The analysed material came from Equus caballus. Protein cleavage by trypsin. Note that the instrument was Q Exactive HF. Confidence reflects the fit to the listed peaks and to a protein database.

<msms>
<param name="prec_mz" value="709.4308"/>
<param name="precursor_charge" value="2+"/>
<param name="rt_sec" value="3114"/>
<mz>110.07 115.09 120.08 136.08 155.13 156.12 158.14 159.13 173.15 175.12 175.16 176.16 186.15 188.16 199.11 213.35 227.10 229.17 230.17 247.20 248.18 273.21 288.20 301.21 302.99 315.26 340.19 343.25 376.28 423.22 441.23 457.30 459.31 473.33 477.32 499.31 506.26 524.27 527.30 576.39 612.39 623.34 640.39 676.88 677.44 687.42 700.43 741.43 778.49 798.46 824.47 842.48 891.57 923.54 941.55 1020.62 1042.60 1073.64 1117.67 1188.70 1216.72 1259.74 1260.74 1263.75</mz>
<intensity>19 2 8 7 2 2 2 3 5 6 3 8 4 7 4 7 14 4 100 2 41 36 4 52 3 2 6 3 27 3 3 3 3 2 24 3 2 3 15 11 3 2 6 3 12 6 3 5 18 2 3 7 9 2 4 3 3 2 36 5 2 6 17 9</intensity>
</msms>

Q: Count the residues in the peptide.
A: 9 residues long.

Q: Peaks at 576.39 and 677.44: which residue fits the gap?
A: The residue matching the gap of 101.05 is threonine (T), residue mass 101.05.

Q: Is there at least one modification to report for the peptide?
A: Yes, the peptide has a TMT 6/10/11-plex tag on the N-terminus and a TMT 6/10/11-plex tag on K9.

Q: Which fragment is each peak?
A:
199.11,internal PE-CO
227.10,internal PE
230.17,whole tag
273.21,a1+
301.21,b1+
340.19,internal PEI
376.28,y1+
441.23,internal PEIT
459.31,y2-H2O+
477.32,y2+
499.31,a3+
527.30,b3+
576.39,y3+
612.39,a4+
640.39,b4+
677.44,y4+
700.43,precursor-H2O++
741.43,b5+
778.49,y5+
824.47,b6-H2O+
842.48,b6+
891.57,y6+
923.54,b7-H2O+
941.55,b7+
1020.62,y7+
1042.60,b8+
1117.67,y8+

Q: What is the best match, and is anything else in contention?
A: [TMT6plex]-APEITTVTK[TMT6plex] (99%)

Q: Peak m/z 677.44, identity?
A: The ion at m/z 677.44 is y4+, corresponding to the last 4 residues (TVTK), charge 1+.

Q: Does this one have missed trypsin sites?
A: No missed cleavages.

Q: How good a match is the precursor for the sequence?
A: The calculated m/z comes out at 709.4370, for an error of -8.7 ppm.

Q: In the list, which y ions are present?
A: y1, y2, y3, y4, y5, y6, y7 and y8.